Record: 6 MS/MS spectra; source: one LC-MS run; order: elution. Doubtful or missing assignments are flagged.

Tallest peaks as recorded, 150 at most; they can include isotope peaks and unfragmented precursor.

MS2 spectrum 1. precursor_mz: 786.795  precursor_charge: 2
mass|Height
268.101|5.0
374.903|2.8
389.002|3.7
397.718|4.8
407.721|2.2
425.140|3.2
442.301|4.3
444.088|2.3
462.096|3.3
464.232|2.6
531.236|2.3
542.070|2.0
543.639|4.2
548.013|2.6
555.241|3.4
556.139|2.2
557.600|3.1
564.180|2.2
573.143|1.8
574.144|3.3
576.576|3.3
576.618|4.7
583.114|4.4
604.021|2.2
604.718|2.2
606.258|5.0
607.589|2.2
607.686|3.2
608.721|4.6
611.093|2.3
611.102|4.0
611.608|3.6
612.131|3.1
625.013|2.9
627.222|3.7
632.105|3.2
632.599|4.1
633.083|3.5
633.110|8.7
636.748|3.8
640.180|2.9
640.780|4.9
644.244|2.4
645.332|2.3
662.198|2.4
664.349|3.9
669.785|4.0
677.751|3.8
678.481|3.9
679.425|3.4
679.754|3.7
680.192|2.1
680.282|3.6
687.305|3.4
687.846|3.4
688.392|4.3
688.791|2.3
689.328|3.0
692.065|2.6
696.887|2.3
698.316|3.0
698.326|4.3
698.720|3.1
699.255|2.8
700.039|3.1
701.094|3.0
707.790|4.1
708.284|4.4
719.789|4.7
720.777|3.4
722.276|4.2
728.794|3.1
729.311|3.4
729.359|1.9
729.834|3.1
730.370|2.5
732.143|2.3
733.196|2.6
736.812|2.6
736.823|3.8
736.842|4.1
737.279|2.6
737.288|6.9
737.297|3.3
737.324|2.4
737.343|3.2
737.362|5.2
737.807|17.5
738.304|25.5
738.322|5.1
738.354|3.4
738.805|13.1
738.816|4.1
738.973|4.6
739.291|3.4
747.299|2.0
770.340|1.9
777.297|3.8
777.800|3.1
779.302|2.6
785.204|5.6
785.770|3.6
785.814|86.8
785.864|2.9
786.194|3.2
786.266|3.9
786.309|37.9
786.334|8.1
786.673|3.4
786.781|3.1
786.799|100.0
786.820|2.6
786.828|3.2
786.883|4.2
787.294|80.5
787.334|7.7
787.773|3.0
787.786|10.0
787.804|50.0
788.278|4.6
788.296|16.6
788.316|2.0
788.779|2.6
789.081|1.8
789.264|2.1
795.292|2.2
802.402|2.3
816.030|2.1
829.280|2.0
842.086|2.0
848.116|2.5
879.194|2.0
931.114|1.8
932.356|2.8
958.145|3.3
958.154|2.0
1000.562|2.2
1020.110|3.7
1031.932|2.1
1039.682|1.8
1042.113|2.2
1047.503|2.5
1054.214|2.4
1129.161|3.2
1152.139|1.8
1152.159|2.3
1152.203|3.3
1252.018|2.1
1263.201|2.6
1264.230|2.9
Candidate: none found

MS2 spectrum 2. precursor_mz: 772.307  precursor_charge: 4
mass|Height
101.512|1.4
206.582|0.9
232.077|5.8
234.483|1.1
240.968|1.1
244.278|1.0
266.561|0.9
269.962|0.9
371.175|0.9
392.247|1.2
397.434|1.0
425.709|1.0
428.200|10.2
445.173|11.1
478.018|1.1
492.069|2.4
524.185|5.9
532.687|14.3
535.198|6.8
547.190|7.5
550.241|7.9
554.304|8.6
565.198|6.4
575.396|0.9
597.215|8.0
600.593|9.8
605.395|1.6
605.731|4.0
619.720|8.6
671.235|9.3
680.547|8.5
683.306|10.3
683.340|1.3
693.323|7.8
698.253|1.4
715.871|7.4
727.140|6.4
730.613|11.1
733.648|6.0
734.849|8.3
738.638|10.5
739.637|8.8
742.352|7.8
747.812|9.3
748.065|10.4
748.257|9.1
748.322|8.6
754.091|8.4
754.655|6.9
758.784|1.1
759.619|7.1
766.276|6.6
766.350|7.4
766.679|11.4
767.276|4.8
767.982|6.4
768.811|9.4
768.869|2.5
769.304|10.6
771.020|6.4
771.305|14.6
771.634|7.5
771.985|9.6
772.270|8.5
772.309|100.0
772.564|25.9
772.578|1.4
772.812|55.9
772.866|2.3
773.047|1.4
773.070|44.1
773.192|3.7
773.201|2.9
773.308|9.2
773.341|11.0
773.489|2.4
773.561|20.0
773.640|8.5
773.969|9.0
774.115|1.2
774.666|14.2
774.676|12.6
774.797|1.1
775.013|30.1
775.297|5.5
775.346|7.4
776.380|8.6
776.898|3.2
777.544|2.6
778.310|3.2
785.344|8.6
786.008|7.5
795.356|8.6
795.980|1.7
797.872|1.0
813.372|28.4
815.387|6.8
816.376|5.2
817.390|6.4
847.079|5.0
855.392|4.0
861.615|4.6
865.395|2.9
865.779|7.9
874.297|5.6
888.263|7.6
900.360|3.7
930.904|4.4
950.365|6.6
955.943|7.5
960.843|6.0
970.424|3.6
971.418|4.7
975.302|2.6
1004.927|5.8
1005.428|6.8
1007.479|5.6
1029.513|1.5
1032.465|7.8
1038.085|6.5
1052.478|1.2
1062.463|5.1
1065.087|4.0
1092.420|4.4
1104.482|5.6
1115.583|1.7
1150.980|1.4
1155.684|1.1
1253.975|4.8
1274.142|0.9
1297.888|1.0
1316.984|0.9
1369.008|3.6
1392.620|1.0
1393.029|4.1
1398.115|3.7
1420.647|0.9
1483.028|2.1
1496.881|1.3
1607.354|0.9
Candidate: unidentified

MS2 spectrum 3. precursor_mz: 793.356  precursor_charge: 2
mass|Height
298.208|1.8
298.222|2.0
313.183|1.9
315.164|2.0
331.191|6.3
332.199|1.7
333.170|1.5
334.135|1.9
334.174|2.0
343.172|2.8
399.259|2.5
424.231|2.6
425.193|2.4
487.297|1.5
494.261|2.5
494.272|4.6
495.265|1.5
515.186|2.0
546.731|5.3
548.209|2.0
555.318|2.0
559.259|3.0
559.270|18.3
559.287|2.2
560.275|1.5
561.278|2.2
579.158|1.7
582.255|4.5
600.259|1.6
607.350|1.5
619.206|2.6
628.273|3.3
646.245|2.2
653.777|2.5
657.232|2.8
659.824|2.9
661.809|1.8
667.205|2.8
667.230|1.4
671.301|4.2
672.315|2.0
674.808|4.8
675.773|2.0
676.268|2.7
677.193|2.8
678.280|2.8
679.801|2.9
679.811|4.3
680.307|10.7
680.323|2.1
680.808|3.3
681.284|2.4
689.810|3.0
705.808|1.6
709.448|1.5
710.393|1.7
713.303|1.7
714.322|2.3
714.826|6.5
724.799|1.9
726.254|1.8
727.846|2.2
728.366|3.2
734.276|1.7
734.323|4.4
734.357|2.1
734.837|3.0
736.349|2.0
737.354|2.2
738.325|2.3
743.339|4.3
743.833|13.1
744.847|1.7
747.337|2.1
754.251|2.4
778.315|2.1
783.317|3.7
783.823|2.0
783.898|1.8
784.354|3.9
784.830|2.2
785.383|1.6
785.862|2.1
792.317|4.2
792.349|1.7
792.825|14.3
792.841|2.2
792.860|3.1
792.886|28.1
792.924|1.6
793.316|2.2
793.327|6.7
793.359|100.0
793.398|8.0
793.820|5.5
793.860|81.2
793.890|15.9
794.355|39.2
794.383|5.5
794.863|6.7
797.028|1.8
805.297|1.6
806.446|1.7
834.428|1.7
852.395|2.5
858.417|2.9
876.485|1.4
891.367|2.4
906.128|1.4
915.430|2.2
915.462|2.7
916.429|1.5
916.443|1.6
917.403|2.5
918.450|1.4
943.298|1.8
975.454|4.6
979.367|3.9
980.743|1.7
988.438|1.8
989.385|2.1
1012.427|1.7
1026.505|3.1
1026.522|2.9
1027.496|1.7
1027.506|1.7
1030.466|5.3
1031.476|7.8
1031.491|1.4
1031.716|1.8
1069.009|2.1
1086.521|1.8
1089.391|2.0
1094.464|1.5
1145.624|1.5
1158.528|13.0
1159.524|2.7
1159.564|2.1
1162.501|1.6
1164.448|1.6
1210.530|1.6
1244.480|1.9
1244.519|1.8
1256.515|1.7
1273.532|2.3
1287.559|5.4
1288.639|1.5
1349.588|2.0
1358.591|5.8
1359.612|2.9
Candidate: not identified

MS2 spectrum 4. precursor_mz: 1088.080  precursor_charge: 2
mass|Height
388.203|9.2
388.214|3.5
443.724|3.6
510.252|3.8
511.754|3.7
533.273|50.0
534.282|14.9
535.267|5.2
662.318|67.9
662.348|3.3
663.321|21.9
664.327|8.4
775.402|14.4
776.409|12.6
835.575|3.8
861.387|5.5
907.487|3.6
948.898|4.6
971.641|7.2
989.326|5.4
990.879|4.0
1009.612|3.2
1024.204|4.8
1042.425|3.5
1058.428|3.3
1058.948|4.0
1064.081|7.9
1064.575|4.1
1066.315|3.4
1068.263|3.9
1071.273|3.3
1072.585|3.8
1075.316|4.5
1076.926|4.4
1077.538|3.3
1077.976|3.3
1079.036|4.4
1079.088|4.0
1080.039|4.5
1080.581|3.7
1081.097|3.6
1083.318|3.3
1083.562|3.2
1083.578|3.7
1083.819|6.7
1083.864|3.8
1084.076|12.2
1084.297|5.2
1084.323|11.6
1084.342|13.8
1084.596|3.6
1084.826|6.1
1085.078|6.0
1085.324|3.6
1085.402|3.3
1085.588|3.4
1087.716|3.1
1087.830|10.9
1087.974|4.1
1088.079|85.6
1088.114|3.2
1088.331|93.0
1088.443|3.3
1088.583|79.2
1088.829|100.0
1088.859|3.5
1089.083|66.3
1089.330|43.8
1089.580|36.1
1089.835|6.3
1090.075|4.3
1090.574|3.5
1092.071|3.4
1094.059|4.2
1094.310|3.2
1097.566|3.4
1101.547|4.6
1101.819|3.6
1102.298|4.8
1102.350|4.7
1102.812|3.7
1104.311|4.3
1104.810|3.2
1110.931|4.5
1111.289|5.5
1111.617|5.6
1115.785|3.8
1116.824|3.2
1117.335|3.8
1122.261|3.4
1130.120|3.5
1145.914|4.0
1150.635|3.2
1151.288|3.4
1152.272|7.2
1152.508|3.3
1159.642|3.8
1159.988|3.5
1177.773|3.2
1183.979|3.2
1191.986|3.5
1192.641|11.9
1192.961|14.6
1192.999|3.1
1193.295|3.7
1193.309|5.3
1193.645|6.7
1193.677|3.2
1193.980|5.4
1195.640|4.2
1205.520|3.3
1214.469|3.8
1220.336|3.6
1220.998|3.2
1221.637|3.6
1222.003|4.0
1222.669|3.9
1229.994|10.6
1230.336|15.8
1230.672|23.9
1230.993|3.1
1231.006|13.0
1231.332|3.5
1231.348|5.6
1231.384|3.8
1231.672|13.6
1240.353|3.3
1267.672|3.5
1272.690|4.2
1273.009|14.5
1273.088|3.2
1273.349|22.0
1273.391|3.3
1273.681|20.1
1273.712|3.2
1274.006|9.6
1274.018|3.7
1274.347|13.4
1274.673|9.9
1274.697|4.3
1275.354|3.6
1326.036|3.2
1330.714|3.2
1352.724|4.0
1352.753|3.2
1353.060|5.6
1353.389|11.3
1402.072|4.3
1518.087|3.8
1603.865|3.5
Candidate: YLEDVKLQARGQLQAAESR
Posterior probability: 55%
Ion assignments: 533.273 is y5, 1079.088 is precursor-H2O++, 1088.079 is precursor++, 1097.566 is y10-H2O, 1273.681 is b11

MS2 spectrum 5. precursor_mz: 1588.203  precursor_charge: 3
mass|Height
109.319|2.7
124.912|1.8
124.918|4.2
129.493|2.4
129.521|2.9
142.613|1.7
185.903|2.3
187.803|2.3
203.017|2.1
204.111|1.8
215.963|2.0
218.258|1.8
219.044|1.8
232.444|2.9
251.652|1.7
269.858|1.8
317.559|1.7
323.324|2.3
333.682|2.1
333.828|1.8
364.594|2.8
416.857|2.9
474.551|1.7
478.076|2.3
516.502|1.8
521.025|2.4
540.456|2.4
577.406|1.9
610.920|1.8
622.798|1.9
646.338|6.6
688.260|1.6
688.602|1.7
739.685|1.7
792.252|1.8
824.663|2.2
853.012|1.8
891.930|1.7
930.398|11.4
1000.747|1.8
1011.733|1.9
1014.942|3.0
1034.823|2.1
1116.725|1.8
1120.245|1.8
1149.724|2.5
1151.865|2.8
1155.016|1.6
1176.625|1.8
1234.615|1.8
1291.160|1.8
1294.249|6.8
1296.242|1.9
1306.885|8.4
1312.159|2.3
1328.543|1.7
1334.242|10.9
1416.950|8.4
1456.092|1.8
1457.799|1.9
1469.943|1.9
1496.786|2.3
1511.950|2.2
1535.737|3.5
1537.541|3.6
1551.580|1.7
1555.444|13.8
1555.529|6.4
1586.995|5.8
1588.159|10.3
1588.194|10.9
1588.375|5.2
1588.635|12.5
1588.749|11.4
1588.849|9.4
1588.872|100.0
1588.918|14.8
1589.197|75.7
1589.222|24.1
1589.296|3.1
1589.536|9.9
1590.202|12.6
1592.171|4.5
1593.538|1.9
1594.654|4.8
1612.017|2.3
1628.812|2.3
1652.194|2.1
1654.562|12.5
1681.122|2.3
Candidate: not identified

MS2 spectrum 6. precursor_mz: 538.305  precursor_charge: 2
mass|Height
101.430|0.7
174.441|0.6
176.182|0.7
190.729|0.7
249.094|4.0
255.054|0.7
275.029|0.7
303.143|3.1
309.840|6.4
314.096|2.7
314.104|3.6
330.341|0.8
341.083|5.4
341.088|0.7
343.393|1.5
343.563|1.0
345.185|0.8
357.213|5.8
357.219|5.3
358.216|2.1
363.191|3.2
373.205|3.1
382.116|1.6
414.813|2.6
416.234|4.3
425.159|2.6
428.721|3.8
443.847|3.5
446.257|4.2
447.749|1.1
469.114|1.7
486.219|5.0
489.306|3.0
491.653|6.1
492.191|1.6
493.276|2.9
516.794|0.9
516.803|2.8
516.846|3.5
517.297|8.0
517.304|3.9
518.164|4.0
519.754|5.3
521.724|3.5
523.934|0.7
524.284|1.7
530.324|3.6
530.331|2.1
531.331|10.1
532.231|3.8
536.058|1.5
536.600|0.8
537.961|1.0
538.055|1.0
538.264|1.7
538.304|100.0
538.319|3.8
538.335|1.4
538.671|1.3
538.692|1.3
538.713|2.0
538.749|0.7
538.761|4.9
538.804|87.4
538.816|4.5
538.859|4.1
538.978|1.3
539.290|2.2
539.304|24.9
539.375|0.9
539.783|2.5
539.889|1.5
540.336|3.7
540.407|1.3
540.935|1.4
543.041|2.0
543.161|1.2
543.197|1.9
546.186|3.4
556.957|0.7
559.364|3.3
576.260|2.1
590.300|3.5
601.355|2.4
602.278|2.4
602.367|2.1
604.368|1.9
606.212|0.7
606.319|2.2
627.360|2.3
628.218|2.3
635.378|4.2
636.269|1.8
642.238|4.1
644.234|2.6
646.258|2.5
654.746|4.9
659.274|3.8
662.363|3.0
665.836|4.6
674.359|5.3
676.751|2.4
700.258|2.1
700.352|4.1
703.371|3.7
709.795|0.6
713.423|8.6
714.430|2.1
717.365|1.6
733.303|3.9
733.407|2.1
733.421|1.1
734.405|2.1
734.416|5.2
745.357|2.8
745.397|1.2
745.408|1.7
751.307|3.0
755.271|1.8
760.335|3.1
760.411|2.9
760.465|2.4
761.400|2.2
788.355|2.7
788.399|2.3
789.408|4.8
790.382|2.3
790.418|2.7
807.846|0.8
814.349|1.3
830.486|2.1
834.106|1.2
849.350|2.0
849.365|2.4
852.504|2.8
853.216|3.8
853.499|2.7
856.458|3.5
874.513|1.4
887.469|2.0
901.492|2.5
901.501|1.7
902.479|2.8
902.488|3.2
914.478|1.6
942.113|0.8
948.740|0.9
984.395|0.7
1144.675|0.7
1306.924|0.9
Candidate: none found

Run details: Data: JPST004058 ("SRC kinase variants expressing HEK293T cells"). Organism(s): Homo sapiens. Sample conditions: strain: HEK293T; material: cell lysate; extract: TiO2 phosphopeptide enrichment. The proteins had been digested by trypsin.